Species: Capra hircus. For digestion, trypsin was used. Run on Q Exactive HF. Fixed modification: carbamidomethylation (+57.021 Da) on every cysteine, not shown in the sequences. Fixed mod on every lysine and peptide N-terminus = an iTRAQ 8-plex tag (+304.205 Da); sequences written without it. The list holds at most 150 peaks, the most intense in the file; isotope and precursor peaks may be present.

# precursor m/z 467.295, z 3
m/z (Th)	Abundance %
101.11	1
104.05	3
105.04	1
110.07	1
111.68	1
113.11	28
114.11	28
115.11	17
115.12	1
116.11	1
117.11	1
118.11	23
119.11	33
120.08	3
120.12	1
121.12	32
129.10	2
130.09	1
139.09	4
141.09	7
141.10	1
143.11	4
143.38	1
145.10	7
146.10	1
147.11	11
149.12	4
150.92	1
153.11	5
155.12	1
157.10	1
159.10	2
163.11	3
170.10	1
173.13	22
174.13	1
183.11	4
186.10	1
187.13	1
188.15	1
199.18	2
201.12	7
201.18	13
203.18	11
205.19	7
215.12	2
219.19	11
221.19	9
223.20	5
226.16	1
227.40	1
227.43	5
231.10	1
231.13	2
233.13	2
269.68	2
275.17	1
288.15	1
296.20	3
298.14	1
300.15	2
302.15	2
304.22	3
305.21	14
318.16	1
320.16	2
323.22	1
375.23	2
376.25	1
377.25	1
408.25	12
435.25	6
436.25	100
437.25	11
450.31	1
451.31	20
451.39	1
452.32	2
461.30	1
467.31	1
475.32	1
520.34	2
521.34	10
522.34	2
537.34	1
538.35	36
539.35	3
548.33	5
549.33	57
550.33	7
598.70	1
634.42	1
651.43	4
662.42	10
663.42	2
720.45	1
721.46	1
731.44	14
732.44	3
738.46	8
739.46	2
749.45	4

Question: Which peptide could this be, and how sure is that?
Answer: MIISLSK [0.99]

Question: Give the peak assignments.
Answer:
451.31	y1
226.16	y1 2+
538.35	y2
269.68	y2 2+
651.43	y3
738.46	y4
436.25	b1
549.33	b2
662.42	b3
749.45	b4
520.34	y2-H2O
720.45	y4-H2O
731.44	b4-H2O
408.25	a1
521.34	a2
634.42	a3
173.13	IS-CO internal
183.11	IS-H2O internal
201.12	IS internal
288.15	SLS internal
104.05	M immonium
305.21	cleaved tag
113.11	reporter
114.11	reporter
115.11	reporter
115.12	reporter
116.11	reporter
117.11	reporter
118.11	reporter
119.11	reporter
120.12	reporter
121.12	reporter
174.13	IS-CO internal iso1
437.25	b1 iso1
452.32	y1 iso1
522.34	a2 iso1
539.35	y2 iso1
550.33	b2 iso1
663.42	b3 iso1
732.44	b4-H2O iso1
739.46	y4 iso1

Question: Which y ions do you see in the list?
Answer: y1, y2, y3 and y4.

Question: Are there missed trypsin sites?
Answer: None present.

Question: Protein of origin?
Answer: DNA replication licensing factor MCM2 (MCM2, A0A452FB05), residues 463 to 469 (not unique: other genes encoding it, 1).